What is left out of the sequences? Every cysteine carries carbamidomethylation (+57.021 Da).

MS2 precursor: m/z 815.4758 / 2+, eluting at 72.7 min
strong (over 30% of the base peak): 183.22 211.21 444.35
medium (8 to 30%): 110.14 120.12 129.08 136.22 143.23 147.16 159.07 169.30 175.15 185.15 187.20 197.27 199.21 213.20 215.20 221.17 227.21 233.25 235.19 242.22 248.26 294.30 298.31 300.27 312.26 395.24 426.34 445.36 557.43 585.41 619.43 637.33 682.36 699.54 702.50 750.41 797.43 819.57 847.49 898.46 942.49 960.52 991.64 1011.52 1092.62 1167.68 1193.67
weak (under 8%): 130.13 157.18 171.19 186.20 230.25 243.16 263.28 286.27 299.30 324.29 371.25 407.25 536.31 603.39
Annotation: y_1 147.16, y_2 248.26, y_4 444.35, y_5 557.43, y_7 819.57, y_9 991.64, y_10 1092.62, y_11 1193.67, y_13++ 702.50, b_2 227.21, b_3 324.29, y_1-H2O 129.08, y_2-H2O 230.25, y_4-H2O 426.34, a_2 199.21, Y immonium 136.22, y_4 isotope 445.36
What it could be:
1. ILPITTGDYVIPVTK [0.99]
Precursor mass error: -1.1 ppm
Explained intensity: 38%
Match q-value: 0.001
Neutral mass: 1628.937 Da
Cleavage: one end was not made by the enzyme
Residues the ladder does not order: G7-D8, Y9-V10, P12-V13

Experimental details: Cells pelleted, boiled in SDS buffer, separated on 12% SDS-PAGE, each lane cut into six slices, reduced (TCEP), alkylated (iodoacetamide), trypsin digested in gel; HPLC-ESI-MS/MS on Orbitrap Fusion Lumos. Sample details: organism: Salmonella enterica serovar Typhimurium; material: cells; medium: M9CA medium with glucose. Proteins were digested with trypsin. MS used: Orbitrap Fusion Lumos. Low-resolution MS/MS; allow 0.5 m/z on fragment masses.